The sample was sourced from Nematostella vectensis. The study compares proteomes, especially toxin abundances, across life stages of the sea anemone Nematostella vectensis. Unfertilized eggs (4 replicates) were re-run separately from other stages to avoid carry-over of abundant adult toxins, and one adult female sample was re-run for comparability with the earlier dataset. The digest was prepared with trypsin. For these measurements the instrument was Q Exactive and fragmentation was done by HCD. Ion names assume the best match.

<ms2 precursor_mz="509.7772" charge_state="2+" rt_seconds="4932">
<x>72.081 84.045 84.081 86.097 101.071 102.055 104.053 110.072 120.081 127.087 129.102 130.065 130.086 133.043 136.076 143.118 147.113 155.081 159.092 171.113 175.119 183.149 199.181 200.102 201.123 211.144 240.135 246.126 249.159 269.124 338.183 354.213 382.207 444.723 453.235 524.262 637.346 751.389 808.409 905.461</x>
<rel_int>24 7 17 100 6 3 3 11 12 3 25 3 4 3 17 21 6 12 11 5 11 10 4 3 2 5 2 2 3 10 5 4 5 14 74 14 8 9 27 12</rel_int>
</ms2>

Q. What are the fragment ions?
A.
  86.097 immonium L/I
  127.087 int(PG-CO)
  136.076 immonium Y
  155.081 int(PG)
  159.092 immonium W
  175.119 y(1)
  183.149 a(2)
  211.144 b(2)
  269.124 int(PGN)
  338.183 y(2)
  354.213 a(4)
  382.207 b(4)
  444.723 y(7)-NH3^2
  453.235 y(7)^2
  524.262 y(3)
  637.346 y(4)
  751.389 y(5)
  808.409 y(6)
  905.461 y(7)

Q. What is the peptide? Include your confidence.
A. LPGNLWYR
Certainty: almost certain